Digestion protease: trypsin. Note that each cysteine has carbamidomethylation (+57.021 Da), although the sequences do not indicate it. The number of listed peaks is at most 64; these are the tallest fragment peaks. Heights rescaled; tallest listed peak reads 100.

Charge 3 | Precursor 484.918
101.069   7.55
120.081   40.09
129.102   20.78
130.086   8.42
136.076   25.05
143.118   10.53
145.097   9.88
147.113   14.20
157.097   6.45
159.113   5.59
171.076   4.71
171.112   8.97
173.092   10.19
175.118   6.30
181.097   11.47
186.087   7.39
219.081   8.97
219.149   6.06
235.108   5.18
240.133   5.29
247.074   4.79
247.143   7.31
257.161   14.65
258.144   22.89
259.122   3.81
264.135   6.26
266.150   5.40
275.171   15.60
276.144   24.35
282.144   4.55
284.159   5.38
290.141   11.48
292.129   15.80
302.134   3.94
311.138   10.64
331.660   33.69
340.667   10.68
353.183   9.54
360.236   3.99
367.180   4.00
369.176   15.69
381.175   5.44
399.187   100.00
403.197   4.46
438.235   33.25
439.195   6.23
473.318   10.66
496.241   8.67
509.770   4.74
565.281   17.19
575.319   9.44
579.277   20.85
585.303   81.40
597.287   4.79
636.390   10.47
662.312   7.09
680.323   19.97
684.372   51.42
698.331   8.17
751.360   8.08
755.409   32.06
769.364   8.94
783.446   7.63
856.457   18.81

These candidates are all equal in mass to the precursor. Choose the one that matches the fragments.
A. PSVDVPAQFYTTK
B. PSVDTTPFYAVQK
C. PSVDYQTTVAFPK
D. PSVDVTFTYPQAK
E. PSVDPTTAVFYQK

It is E, PSVDPTTAVFYQK. Series b and y, matched ions: 4 for A, 7 for B, 4 for C, 4 for D and 13 for E.

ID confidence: confident
Fragment matches: y1 +K at 147.113, y2 +Q at 275.171, y3 +Y at 438.235, y4 +F at 585.303, y5 +V at 684.372, y6 +A at 755.409, y7 +T at 856.457, b3 +PSV at 284.159, b4 +D at 399.187, b5 +P at 496.241, b6 +T at 597.287, b7 +T at 698.331, b8 +A at 769.364, y1-H2O at 129.102, y1-NH3 at 130.086, y2-H2O at 257.161, y2-NH3 at 258.144, b3-H2O at 266.150, b4-H2O at 381.175, b6-H2O at 579.277, b7-H2O at 680.323, b8-H2O at 751.360, a2 at 157.097, internal-AV-CO at 143.118, internal-TA-CO at 145.097, internal-AV at 171.112, internal-TA at 173.092, internal-VF-CO at 219.149, internal-VF at 247.143, internal-YQ-CO at 264.135, internal-YQ at 292.129, internal-SVD at 302.134, internal-FY at 311.138, internal-FYQ at 439.195, imm. F at 120.081, imm. Y at 136.076